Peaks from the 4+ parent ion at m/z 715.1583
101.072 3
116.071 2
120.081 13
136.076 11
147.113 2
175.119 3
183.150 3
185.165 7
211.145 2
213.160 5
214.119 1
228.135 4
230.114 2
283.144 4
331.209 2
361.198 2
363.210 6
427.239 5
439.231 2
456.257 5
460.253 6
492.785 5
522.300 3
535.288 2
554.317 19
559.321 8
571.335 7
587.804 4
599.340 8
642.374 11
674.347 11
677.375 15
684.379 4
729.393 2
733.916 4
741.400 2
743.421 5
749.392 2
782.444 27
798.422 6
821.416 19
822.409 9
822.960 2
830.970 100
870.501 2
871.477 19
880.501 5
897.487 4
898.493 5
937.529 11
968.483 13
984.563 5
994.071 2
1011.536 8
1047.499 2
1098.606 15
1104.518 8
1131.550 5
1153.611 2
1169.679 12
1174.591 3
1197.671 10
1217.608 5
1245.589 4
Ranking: {"RGFPLATQLNVPPLPPRGFPFVPPSR": "99%"}
Calculated mass: 2856.5915 Da; Bond coverage: 13 of 25; Organism: Homo sapiens
Peak assignments:
175.119 y1+
456.257 y4+
677.375 y12++
733.916 y13++
782.444 y14++
830.970 y15++
554.317 y15+++
880.501 y16++
937.529 y17++
994.071 y18++
361.198 b3+
571.335 b5+
642.374 b6+
743.421 b7+
871.477 b8+
984.563 b9+
492.785 b9++
1098.606 b10+
1197.671 b11+
599.340 b11++
439.231 y4-NH3+
684.379 y6-H2O+
363.210 b7-H2O++
427.239 b8-H2O++
1169.679 a11+
183.150 int. PL-CO
211.145 int. PL
214.119 int. NV
228.135 int. LN
230.114 int. TQ
101.072 Imm-Q
120.081 Imm-F

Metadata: The sample was prepared from Homo sapiens. The sample: material: stimulated saliva; extract: LysC and trypsin digest; method: nano-LC C18 reversed phase, Q Exactive HF, top12 DDA HCD. The experiment used HCD for fragmentation.